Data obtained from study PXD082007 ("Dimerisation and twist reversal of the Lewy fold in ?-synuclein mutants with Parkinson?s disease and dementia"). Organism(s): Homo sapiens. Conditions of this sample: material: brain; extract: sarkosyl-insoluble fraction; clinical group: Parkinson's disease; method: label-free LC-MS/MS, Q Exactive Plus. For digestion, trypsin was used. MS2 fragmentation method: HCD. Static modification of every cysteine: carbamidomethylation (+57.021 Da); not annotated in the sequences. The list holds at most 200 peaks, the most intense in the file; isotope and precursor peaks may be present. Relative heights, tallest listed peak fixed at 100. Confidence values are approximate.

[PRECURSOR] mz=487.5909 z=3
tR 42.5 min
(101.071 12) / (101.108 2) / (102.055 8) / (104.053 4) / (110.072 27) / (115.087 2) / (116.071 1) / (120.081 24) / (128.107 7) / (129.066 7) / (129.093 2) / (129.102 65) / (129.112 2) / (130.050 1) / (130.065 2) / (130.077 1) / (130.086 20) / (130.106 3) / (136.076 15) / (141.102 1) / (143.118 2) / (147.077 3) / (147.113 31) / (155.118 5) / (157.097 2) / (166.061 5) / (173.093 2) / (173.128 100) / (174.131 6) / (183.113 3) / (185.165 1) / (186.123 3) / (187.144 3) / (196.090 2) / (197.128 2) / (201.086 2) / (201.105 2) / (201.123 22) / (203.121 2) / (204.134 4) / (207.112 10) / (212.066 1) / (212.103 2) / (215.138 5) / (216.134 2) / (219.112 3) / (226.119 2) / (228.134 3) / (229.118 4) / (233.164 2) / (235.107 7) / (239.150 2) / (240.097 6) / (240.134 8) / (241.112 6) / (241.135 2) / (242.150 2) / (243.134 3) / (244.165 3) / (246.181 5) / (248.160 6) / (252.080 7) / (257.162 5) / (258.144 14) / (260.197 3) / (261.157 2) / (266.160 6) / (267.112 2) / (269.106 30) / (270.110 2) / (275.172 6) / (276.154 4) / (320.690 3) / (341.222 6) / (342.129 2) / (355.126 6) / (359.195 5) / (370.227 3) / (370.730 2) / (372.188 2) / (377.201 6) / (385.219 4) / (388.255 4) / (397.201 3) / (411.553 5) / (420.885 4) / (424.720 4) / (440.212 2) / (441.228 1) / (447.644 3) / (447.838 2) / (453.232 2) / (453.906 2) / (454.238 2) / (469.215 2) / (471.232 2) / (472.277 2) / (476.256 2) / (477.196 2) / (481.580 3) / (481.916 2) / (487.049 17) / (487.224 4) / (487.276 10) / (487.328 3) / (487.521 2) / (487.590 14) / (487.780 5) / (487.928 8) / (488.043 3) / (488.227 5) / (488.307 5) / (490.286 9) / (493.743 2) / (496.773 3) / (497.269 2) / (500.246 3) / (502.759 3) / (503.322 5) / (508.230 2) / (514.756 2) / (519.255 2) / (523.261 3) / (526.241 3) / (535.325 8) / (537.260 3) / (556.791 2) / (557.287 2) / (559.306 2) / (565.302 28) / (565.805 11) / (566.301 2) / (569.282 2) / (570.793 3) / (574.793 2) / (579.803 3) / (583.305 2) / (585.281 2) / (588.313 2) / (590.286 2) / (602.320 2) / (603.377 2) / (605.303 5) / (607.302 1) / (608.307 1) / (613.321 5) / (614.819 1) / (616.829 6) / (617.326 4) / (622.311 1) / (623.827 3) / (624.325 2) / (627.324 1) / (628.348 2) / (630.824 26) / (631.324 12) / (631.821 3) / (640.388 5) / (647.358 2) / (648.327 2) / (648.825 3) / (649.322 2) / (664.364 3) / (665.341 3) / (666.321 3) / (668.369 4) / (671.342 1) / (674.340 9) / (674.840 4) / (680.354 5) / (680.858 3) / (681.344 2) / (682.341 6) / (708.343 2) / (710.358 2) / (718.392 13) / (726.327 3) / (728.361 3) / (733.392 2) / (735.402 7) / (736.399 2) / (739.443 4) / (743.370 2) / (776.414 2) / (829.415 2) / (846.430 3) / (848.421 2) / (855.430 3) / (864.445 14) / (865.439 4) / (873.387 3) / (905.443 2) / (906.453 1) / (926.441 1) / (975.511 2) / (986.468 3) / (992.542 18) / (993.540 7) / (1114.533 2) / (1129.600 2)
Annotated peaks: 101.071 = immonium Q | 101.108 = immonium K | 102.055 = immonium E | 104.053 = immonium M | 110.072 = immonium H | 120.081 = immonium F | 129.102 = y1-18 | 130.086 = y1-17 | 147.113 = y1 | 173.093 = internal EA-28 | 173.128 = a2 | 174.131 = a2 13C | 183.113 = b2-18 | 201.086 = internal EA | 201.123 = b2 | 233.164 = internal FL-28 | 241.112 = internal MH-28 | 242.150 = internal LQ | 257.162 = y2-18 | 258.144 = y2-17 | 261.157 = internal FL | 266.160 = internal HK | 269.106 = internal MH | 270.110 = internal MH 13C | 275.172 = y2 | 377.201 = y9^3 | 388.255 = y3 | 397.201 = internal MHK | 420.885 = y10^3 | 453.906 = y11^3 | 454.238 = y11^3 13C | 477.196 = internal EAEF | 487.590 = p^3 | 487.928 = p^3 13C | 496.773 = y8^2 | 526.241 = internal MHKE | 535.325 = y4 | 537.260 = b9^2 | 556.791 = y9-17^2 | 557.287 = y9-17^2 13C | 565.302 = y9^2 | 565.805 = y9^2 13C | 585.281 = b10-17^2 | 622.311 = y10-17^2 | 630.824 = y10^2 | 631.324 = y10^2 13C | 631.821 = y10^2 13C2 | 648.825 = b11-18^2 | 649.322 = b11-18^2 13C | 664.364 = y5 | 680.354 = y11^2 | 680.858 = y11^2 13C | 708.343 = b6-18 | 735.402 = y6 | 736.399 = y6 13C | 846.430 = y7-18 | 864.445 = y7 | 926.441 = b8 | 975.511 = y8-17 | 992.542 = y8 | 993.540 = y8 13C | 1129.600 = y9
Putative peptide: TVMHKEAEFLQK (0.99)
Modifications: none
Formula: C65H105N17O19S
Theoretical neutral mass: 1459.7493 Da
Precursor mass error: +1.0 ppm
Explained intensity: 57%
Backbone bonds with an ion: 11 of 11
Protein: Phosphatidylinositol 4-phosphate 5-kinase type-1 gamma (PIP5K1C, O60331)